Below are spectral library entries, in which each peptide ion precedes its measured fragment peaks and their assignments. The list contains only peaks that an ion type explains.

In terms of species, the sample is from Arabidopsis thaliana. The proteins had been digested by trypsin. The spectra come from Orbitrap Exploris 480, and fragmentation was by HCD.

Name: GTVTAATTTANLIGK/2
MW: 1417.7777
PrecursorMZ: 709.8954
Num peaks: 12
129.1005 93 y1-H2O
130.0842 49 y1-NH3
147.1102 38 y1
159.0748 39 b2
204.1303 73 y2
240.1312 55 b3-H2O
341.1757 39 b4-H2O
359.1869 30 b4
430.3004 35 y4
817.4700 38 y8
918.5091 100 y9
989.5519 84 y10
P(correct): 0.99

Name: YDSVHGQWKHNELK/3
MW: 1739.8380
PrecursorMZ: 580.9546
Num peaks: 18
129.1006 25 y1-H2O
130.0843 11 y1-NH3
136.0737 100 immonium Y
147.1113 20 y1
159.0900 4 immonium W
195.0853 6 internal HG
251.0993 14 a2
260.1925 11 y2
279.0934 15 b2
348.1108 9 b3-H2O
366.1251 7 b3
503.2733 10 y4
638.8204 16 y10++
640.3320 15 y5
688.3455 5 y11++
731.8696 10 y12++
789.3770 11 y13++
789.8809 15 y13++ 13C
P(correct): 0.99

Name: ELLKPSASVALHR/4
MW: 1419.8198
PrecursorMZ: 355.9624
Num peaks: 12
175.1169 56 y1
176.1179 18 y1 13C
215.1356 20 a2
248.6484 16 y4++
312.1729 63 y2
425.2583 73 y3
469.2541 49 y9++
496.2926 100 y4
595.3560 34 y5
682.3911 28 y6
753.4308 19 y7
840.4559 43 y8
P(correct): 0.99

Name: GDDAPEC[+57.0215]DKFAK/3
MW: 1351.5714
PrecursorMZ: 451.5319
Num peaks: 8
129.1006 51 y1-H2O
145.0588 38 a2
147.1109 26 y1
173.0538 26 b2
218.1480 16 y2
497.7281 100 y8++
768.3567 19 y6
897.4068 28 y7
P(correct): 0.99